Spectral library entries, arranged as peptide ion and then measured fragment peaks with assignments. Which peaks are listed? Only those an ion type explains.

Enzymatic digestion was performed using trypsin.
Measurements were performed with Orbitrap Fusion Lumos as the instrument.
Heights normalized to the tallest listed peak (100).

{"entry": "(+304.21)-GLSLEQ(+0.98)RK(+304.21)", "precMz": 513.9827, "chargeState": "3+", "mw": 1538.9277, "moz": [305.213, 360.222, 368.734, 433.257, 451.319, 475.318, 562.352, 719.438, 736.464, 804.473, 848.472, 865.500, 978.591], "relInt": [35, 13, 80, 12, 54, 19, 100, 19, 28, 55, 17, 21, 37], "label": ["cleaved tag", "y3-NH3^2+", "y3^2+", "y4^2+", "y1", "b2", "b3", "y3-NH3", "y3", "b5", "y4-NH3", "y4", "y5"]}
Assignment confidence: almost certain

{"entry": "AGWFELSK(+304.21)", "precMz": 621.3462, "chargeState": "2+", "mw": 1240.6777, "moz": [120.081, 159.091, 216.113, 244.107, 249.123, 277.118, 297.135, 305.213, 306.159, 315.145, 334.155, 390.202, 391.177, 434.218, 451.319, 462.212, 463.198, 520.341, 538.351, 563.261, 591.257, 633.422, 651.435, 762.466, 780.477, 927.544], "relInt": [16, 66, 3, 17, 8, 23, 3, 7, 12, 40, 5, 4, 4, 6, 59, 7, 4, 4, 100, 8, 7, 3, 69, 12, 43, 18], "label": ["Imm-F", "Imm-W", "int(GW-CO)", "int(GW)", "int(FE-CO)", "int(FE)", "b3-H2O", "cleaved tag", "int(WF-CO)", "b3", "int(WF)", "int(FEL)", "int(GWF)", "a4", "y1", "b4", "int(WFE)", "y2-H2O", "y2", "a5", "b5", "y3-H2O", "y3", "y4-H2O", "y4", "y5"]}
Assignment confidence: almost certain

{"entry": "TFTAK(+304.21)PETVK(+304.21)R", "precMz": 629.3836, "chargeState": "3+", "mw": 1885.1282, "moz": [175.119, 221.128, 249.123, 305.214, 328.149, 332.161, 350.171, 353.746, 395.762, 403.198, 404.272, 418.253, 508.805, 517.320, 590.398, 595.697, 596.034, 605.396, 733.472, 853.511, 1016.608, 1033.633], "relInt": [18, 52, 28, 22, 6, 10, 16, 5, 5, 8, 19, 4, 6, 14, 7, 5, 7, 25, 9, 34, 16, 100], "label": ["y1", "a2", "b2", "cleaved tag", "int(PET)", "b3-H2O", "b3", "y3^2+", "y4-NH3^2+", "b4-H2O", "y4^2+", "b5-H2O^2+", "y6-NH3^2+", "y6^2+", "y2-NH3", "y10^3+", "y10^3+ isotope", "int(TAK(+304.21))", "y7^2+", "b5", "y6-NH3", "y6"]}
Assignment confidence: almost certain